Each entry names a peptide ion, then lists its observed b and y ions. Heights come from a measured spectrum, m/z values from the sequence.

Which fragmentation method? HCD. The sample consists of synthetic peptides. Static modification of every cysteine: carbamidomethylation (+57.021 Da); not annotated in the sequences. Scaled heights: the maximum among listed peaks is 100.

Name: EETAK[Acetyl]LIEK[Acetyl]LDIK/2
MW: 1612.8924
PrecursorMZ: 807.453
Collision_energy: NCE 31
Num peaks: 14
147.11 49 y1
260.20 100 y2
375.22 24 y3
488.31 19 y4
658.41 29 y5
714.37 51 b6
787.46 47 y6
827.45 27 b7
900.54 77 y7
956.49 14 b8
1013.62 93 y8
1126.60 6 b9
1239.68 7 b10
1354.71 61 b11

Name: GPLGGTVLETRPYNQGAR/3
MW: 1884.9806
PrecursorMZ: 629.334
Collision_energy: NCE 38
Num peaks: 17
155.08 57 b2
175.12 31 y1
268.17 4 b3
303.18 2 y3
325.19 3 b4
431.24 2 y4
483.26 1 b6
531.78 26 y9^2
545.28 2 y5
596.30 4 y10^2
652.84 11 y11^2
702.37 11 y12^2
752.90 7 y13^2
781.41 19 y14^2
805.40 35 y7
809.92 100 y15^2
866.46 46 y16^2

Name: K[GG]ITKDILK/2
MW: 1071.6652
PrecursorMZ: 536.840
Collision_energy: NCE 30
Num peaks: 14
147.11 100 y1
260.20 44 y2
356.23 20 b2
373.28 31 y3
407.25 15 b6^2
457.28 12 b3
463.79 6 b7^2
488.31 6 y4
616.40 8 y5
700.40 44 b5
717.45 66 y6
813.48 71 b6
830.53 14 y7
926.57 75 b7

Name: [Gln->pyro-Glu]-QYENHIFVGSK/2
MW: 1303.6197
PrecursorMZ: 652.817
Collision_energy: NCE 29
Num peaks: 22
147.11 47 y1
234.14 32 y2
275.10 14 b2
291.17 100 y3
390.23 43 y4
394.23 21 y7^2
404.15 8 b3
451.25 31 y8^2
458.20 3 b7^2
515.77 15 y9^2
537.30 82 y5
597.30 3 y10^2
650.39 55 y6
655.25 94 b5
768.33 64 b6
787.45 31 y7
901.49 13 y8
915.40 55 b7
1014.47 34 b8
1030.53 3 y9
1071.49 16 b9
1158.52 9 b10

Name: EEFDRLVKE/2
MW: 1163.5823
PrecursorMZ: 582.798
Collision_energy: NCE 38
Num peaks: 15
148.06 38 y1
259.09 29 b2
276.16 80 y2
375.22 5 y3
453.76 10 y7^2
509.27 12 b8^2
518.28 11 y8^2
644.41 22 y5
677.29 71 b5
759.44 80 y6
790.37 57 b6
889.44 62 b7
906.50 100 y7
1017.54 18 b8
1035.55 17 y8

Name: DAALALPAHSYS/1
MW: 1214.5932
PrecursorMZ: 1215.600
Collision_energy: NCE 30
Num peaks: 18
187.07 3 b2
258.11 19 b3
371.19 29 b4
442.23 49 b5
493.20 37 y4
555.31 14 b6
564.24 5 y5
652.37 2 b7
661.29 100 y6
723.40 2 b8
774.38 18 y7
845.42 6 y8
860.46 12 b9
947.49 9 b10
958.50 2 y9
1029.54 2 y10
1100.57 3 y11
1110.56 4 b11

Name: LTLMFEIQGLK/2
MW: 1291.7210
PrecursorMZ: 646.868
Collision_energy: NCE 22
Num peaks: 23
147.11 14 y1
215.14 48 b2
260.20 2 y2
317.22 19 y3
328.22 19 b3
417.74 2 y7^2
445.28 10 y4
459.26 18 b4
483.26 3 y8^2
539.80 46 y9^2
558.36 13 y5
590.33 10 y10^2
606.33 8 b5
687.40 31 y6
735.37 6 b6
834.47 100 y7
848.46 4 b7
965.51 68 y8
976.52 6 b8
1033.54 2 b9
1078.60 66 y9
1146.62 7 b10
1179.64 10 y10

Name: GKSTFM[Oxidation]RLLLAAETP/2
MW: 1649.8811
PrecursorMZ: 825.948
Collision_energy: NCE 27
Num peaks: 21
116.07 11 y1
186.12 5 b2
217.12 18 y2
346.16 2 y3
521.27 2 b5
525.79 4 b9^2
582.33 11 b10^2
601.32 3 y6
617.85 25 b11^2
653.37 25 b12^2
714.40 2 y7
717.89 61 b13^2
768.42 100 b14^2
937.49 2 b8
1050.58 10 b9
1163.66 10 b10
1234.70 10 b11
1305.73 6 b12
1434.78 9 b13
1465.77 2 y13
1535.83 3 b14

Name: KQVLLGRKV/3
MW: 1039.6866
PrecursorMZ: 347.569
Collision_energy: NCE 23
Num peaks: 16
118.09 3 y1
230.16 1 y4^2
246.18 1 y2
257.16 3 b2
286.70 15 y5^2
343.24 10 y6^2
356.23 29 b3
392.77 18 y7^2
398.26 4 b7^2
402.28 3 y3
456.80 29 y8^2
459.30 100 y4
462.31 5 b8^2
469.31 33 b4
572.39 63 y5
685.47 28 y6

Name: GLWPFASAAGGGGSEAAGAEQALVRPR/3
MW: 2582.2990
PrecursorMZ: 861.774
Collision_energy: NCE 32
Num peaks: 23
171.11 3 b2
175.12 3 y1
272.17 5 y2
357.19 6 b3
428.27 1 y3
454.24 4 b4
619.85 7 y12^2
672.35 3 b6
727.89 2 y14^2
756.40 5 y15^2
759.38 1 b7
784.91 9 y16^2
813.42 18 y17^2
839.52 4 y7
841.93 72 y18^2
877.45 68 y19^2
912.97 43 y20^2
956.49 74 y21^2
992.00 67 y22^2
1065.54 30 y23^2
1114.06 100 y24^2
1207.10 2 y25^2
1238.70 2 y12